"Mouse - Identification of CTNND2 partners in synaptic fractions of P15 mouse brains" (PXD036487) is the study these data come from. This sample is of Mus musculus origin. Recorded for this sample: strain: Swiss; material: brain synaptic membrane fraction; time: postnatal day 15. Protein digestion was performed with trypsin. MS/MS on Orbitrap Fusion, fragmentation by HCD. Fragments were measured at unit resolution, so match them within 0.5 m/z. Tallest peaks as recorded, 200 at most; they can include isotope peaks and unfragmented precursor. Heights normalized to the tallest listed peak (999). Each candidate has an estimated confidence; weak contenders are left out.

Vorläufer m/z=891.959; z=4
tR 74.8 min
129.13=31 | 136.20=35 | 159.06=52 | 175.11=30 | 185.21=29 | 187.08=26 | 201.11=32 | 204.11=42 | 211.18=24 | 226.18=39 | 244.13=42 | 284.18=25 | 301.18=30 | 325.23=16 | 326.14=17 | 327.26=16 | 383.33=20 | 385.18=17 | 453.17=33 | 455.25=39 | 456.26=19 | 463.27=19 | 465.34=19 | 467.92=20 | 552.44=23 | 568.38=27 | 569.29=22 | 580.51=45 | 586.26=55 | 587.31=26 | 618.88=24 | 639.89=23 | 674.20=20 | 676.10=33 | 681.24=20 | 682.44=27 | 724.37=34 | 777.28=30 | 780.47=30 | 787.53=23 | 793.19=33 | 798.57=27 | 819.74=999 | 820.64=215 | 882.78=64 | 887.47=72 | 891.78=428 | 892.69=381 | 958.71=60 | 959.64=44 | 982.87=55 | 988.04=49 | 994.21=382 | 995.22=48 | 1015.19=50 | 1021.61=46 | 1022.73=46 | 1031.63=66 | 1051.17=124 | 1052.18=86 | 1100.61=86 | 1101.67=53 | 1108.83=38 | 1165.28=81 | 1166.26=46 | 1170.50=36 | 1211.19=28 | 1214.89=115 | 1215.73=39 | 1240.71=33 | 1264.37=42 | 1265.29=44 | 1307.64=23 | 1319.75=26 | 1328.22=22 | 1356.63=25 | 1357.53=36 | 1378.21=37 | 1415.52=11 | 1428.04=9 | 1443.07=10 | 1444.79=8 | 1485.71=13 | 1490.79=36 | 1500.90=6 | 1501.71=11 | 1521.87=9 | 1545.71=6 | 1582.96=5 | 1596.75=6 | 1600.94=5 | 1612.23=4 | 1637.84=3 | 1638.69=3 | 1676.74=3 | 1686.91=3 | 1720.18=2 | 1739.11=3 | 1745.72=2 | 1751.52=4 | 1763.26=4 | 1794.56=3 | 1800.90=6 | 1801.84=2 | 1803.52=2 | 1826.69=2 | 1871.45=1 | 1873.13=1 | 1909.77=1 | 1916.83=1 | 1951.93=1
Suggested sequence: WNTALPQVQVVEVGQDGGTYDKDNLLIQHAGAK [90%]
Share of listed intensity explained: 24%; Bond coverage: 12 of 32; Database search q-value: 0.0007; Measured neutral mass: 3563.807 Da; Order not shown by the fragments: W1-N2, T3-L5, P6-V8, G14-Q15, G17-D21, K22-L26, I27-K33
Peak identities: y1-H2O (129.13), Imm-Y (136.20), y2-NH3 (201.11), b2-NH3 (284.18), b2 (301.18), b4-H2O (455.25), b5-H2O (568.38), b5 (586.26), b5 M+1 (587.31), y7 (724.37), y18++ (958.71), y28+++ (994.21), b9-NH3 (1021.61), y20++ (1051.17), y21++ (1100.61), y22++ (1165.28), y23++ (1214.89), y24++ (1264.37), y12 (1307.64), y25++ (1328.22), y17 (1800.90), y17 M+1 (1801.84)